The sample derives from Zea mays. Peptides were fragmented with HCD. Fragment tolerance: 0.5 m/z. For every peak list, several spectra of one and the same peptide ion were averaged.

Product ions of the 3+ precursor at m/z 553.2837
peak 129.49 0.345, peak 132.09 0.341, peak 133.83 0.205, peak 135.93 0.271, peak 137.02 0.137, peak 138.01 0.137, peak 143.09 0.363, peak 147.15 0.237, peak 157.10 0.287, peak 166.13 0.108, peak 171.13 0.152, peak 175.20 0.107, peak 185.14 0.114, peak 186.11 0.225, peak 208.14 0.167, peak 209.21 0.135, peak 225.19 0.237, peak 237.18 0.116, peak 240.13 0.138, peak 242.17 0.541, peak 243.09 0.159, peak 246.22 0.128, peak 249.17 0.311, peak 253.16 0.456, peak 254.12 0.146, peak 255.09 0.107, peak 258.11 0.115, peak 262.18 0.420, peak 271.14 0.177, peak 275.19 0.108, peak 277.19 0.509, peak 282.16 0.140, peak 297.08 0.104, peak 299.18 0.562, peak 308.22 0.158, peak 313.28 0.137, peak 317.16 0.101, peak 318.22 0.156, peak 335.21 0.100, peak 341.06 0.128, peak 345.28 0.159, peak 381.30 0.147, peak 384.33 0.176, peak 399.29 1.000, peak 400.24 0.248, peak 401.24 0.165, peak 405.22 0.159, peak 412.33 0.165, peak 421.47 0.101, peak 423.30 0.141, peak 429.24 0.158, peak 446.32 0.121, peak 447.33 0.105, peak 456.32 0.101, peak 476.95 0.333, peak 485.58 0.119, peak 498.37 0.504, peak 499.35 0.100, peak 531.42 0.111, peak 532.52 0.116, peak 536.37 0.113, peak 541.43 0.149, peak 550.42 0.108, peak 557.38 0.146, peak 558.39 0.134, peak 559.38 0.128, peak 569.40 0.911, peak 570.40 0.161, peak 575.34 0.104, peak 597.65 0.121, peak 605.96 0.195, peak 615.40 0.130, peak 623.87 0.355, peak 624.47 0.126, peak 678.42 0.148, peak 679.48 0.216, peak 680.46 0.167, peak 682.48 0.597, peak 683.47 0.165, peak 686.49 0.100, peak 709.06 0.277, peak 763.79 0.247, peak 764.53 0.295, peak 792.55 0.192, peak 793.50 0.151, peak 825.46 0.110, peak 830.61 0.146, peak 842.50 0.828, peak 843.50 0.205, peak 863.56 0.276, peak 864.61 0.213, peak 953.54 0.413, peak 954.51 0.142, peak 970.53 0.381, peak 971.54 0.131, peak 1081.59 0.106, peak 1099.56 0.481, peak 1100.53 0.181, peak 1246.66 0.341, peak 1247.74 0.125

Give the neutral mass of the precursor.
In daltons, 1656.829, from (m/z − 1.00728) × 3.

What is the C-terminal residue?
K, lysine.

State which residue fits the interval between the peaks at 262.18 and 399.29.
The residue matching the gap of 137.11 is histidine (H), residue mass 137.06.

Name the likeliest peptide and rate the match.
IQGIFEQC[+57.0215]LAVHDK, 99%

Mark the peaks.
m/z 399.29: y(3)
m/z 569.40: y(5)
m/z 842.50: y(7)
m/z 682.48: y(6)
m/z 299.18: b(3)
m/z 242.17: b(2)
m/z 498.37: y(4)
m/z 1099.56: y(9)
m/z 262.18: y(2)
m/z 970.53: y(8)
m/z 623.87: y(10)^2
m/z 1246.66: y(10)
m/z 709.06: y(12)^2
m/z 400.24: y(3) iso1
m/z 225.19: b(2)-NH3
m/z 147.15: y(1)
m/z 843.50: y(7) iso1
m/z 1100.53: y(9) iso1
m/z 384.33: a(4)
m/z 412.33: b(4)
m/z 683.47: y(6) iso1
m/z 570.40: y(5) iso1
m/z 541.43: b(5)-H2O or y(9)-H2O^2
m/z 381.30: y(3)-H2O
m/z 282.16: b(3)-NH3
m/z 971.54: y(8) iso1
m/z 1247.74: y(10) iso1
m/z 531.42: a(5)
m/z 550.42: y(9)^2
m/z 499.35: y(4) iso1

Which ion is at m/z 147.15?
The signal at m/z 147.15 corresponds to y(1), namely the last residue (K), charge 1+.